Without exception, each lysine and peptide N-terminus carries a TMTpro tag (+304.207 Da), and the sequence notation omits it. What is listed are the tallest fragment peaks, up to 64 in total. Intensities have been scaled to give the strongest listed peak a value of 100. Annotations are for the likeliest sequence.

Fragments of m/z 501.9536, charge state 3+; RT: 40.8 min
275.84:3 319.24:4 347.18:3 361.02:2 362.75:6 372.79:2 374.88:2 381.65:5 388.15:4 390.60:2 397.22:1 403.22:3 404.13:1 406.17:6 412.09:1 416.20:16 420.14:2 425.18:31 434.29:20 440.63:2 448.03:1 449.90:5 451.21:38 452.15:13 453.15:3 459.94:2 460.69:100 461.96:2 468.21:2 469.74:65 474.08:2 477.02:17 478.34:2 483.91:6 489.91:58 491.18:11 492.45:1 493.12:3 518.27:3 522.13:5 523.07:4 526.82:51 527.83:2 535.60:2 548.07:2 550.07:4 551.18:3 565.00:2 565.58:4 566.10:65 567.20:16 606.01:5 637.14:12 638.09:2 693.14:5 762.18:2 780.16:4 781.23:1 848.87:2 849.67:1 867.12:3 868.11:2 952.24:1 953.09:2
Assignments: 451.21 -> y1, 566.10 -> y2, 637.14 -> y3, 362.75 -> y4(2+), 493.12 -> b2, 693.14 -> b4, 347.18 -> b4(2+), 780.16 -> b5, 867.12 -> b6, 434.29 -> b6(2+), 469.74 -> b7(2+), 526.82 -> b8(2+), 425.18 -> b6-H2O(2+), 460.69 -> b7-H2O(2+), 452.15 -> y1 13C, 567.20 -> y2 13C, 638.09 -> y3 13C, 781.23 -> b5 13C, 868.11 -> b6 13C
Possible peptides:
#1 TSISSSADK | 0.99
Modifications: only the fixed ones
Bonds covered: 6 of 8
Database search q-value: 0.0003

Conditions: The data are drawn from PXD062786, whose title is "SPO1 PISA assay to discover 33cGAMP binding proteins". Source species: Bacillus phage SPO1. Recorded for this sample: material: phage-infected cell lysate; extract: soluble protein after heat treatment (PISA); multiplexed conditions: buffer control, 3′3′-cGAMP 200 µM, 3′3′-cGG 200 µM; heat gradient 48–58 °C. Proteolysis: trypsin. Run on Orbitrap Eclipse, fragmented with CID. The fragment scans are low resolution (about ±0.5 m/z).